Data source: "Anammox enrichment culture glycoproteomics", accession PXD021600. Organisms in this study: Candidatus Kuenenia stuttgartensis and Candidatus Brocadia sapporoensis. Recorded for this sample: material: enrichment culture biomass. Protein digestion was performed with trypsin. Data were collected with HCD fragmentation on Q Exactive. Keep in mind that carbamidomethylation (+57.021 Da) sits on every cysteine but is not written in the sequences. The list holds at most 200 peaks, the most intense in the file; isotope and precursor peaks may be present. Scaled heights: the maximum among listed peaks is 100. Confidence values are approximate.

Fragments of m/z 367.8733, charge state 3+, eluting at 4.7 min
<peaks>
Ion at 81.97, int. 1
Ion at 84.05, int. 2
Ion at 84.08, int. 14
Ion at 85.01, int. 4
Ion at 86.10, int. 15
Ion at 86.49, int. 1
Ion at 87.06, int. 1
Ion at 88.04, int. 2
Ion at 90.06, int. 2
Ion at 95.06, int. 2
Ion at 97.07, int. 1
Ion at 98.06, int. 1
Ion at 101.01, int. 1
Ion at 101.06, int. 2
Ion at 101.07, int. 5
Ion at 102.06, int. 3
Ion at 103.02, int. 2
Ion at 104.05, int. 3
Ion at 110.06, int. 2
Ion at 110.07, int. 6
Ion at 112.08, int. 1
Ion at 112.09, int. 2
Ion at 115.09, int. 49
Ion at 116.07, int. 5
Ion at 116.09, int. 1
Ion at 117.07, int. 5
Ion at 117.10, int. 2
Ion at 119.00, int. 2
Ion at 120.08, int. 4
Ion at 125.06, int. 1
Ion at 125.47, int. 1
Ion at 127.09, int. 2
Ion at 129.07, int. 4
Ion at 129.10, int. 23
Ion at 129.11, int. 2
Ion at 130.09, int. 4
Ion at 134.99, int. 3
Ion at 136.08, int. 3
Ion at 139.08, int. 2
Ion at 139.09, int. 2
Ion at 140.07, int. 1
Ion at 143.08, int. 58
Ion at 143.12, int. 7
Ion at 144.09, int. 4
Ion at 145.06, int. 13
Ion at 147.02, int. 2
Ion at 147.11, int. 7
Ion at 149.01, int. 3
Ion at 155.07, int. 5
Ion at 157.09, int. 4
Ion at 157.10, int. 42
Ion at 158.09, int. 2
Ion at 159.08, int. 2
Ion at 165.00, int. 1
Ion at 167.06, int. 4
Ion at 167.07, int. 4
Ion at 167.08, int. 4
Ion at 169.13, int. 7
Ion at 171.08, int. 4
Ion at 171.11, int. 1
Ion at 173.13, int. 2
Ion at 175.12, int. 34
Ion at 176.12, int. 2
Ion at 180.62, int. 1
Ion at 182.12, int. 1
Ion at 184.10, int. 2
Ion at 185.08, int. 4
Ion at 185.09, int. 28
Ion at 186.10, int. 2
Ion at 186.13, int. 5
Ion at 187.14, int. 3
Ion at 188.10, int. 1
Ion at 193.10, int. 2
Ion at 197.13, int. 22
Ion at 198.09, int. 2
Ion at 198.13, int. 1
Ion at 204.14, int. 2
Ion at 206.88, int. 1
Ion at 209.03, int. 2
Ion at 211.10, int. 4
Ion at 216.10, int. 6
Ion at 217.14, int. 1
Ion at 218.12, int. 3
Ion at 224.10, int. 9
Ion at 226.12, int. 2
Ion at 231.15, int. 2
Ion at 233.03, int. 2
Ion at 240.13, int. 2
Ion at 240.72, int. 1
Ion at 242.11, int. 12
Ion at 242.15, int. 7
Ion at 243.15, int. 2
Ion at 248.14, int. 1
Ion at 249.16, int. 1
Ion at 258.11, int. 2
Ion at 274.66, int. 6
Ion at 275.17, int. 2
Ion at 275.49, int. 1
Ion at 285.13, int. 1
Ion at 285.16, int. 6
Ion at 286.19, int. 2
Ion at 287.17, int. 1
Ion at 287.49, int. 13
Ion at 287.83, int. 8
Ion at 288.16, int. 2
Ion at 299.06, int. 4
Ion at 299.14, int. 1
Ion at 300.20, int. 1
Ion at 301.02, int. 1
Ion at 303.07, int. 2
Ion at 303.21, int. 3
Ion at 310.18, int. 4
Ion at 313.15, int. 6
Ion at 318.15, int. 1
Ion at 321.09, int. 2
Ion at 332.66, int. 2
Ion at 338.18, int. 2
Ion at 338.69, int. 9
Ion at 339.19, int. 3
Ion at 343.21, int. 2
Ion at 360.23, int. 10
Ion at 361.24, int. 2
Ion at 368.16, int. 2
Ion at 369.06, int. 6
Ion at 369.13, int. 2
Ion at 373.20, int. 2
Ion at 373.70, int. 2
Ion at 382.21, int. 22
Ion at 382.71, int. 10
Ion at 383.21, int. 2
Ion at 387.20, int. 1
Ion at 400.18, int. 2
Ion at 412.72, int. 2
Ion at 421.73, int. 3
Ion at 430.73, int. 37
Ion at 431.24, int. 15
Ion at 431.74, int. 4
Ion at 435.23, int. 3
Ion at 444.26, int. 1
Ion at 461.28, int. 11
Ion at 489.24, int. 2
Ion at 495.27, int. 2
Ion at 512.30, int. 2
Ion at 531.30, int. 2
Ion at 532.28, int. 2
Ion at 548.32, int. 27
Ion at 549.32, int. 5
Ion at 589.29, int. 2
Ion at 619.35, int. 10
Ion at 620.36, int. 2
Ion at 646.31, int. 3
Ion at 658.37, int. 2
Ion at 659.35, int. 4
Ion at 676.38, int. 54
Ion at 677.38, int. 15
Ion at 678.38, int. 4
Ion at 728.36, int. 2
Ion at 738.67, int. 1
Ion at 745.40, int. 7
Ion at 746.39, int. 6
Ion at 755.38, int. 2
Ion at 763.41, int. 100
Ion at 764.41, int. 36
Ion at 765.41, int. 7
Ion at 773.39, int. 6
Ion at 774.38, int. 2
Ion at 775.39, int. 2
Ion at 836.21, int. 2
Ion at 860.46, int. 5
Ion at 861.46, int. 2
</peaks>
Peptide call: AAVPSGASTGKR
Estimated confidence: 99%
Other contenders: nothing close
Chemical formula: C45H80N16O16
Calculated mass: 1100.5938 Da
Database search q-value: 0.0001
Precursor neutral mass: 1100.598 Da
Residues whose order the peaks leave open: none
Matched peaks:
84.08: imm K-NH3
101.07: internal-GA-CO
112.09: imm R-NH3
115.09: a2
116.09: a2 M+1
117.07: internal-SG-CO
129.07: internal-GA
129.11: imm R
143.08: b2
143.12: internal-AV-CO
144.09: b2 M+1
145.06: internal-SG
157.10: internal-PS-CO
158.09: y1-NH3
159.08: internal-AS
167.08: internal-PS-H2O
169.13: internal-VP-CO
171.11: internal-AV
175.12: y1
176.12: y1 M+1
180.62: y3++
185.09: internal-PS
186.10: internal-PS M+1
186.13: internal-GK
197.13: internal-VP
198.09: internal-SGA-H2O
198.13: internal-VP M+1
216.10: internal-SGA
224.10: internal-PSG-H2O
231.15: y4++
242.11: internal-PSG
242.15: b3
243.15: b3 M+1
274.66: y5++
275.17: y5++ M+1
286.19: y2-NH3
287.17: internal-TGK
287.49: y9+++
287.83: y9+++ M+1
288.16: y9+++ M+2
303.21: y2
310.18: y6++
313.15: internal-PSGA
338.69: y7++
339.19: y7++ M+1
343.21: y3-NH3
360.23: y3
361.24: y3 M+1
373.20: y8-H2O++
373.70: y8-H2O++ M+1
382.21: y8++
382.71: y8++ M+1
383.21: y8++ M+2
400.18: internal-PSGAS
421.73: y9-H2O++
430.73: y9++
431.24: y9++ M+1
431.74: y9++ M+2
444.26: y4-NH3
461.28: y4
531.30: y5-NH3
548.32: y5
549.32: y5 M+1
619.35: y6
620.36: y6 M+1
658.37: y7-H2O
659.35: y7-NH3
676.38: y7
677.38: y7 M+1
678.38: y7 M+2
745.40: y8-H2O
746.39: y8-NH3
763.41: y8
764.41: y8 M+1
765.41: y8 M+2
860.46: y9
861.46: y9 M+1